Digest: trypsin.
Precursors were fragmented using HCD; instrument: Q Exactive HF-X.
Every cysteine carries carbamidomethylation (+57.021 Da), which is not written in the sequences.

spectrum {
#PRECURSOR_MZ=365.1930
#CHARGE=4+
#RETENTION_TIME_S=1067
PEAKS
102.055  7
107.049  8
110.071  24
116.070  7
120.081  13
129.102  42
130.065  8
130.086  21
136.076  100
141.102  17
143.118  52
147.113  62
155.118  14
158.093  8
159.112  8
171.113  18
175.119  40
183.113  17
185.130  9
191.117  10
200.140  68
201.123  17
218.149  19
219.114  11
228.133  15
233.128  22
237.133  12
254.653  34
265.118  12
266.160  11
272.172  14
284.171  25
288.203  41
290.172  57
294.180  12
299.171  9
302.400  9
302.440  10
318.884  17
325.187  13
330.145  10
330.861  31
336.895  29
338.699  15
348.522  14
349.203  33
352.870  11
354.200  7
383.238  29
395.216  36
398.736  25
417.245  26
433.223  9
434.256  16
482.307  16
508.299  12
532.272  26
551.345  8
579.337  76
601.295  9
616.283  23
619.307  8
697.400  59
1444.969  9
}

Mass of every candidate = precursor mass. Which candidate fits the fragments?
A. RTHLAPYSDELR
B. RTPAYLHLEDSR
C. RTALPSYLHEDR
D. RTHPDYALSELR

A, which is RTHLAPYSDELR.

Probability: 99%
Explained peaks: imm E 102.055; imm H 110.071; imm Y 136.076; y1-NH3 158.093; y1 175.119; b4²⁺ 254.653; y2 288.203; b5²⁺ 290.172; b6²⁺ 338.699; b3 395.216; y3 417.245; b4 508.299; y4 532.272; a5 551.345; b5 579.337; y5-H2O 601.295; y5 619.307